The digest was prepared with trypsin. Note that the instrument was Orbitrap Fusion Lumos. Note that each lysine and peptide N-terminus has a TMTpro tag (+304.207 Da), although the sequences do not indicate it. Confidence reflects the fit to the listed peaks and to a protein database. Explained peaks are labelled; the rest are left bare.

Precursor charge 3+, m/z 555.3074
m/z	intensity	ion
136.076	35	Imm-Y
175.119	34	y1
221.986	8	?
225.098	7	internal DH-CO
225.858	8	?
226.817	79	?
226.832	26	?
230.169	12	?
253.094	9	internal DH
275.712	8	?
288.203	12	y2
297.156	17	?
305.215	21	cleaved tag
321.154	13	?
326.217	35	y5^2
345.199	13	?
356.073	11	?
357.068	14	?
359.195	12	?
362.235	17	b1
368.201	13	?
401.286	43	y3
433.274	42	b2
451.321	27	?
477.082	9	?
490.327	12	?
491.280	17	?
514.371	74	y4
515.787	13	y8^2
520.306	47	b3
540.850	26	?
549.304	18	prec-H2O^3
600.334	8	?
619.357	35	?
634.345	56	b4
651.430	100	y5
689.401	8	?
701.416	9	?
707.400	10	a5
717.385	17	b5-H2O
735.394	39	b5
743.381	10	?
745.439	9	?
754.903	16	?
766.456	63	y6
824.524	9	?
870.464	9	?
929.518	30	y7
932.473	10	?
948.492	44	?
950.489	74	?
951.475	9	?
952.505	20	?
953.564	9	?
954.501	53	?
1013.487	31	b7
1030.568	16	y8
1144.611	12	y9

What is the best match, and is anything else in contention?
GASNTYDHLIIR
Chance of being right: 99%

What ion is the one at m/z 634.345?
Ion: b4. m/z: 634.345. Corresponds to the first 4 residues (GASN), charge 1+.

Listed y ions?
y1, y2, y3, y4, y5, y6, y7, y8 and y9.

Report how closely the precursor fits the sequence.
The m/z should be 555.3077 in theory, so the error is -0.6 ppm.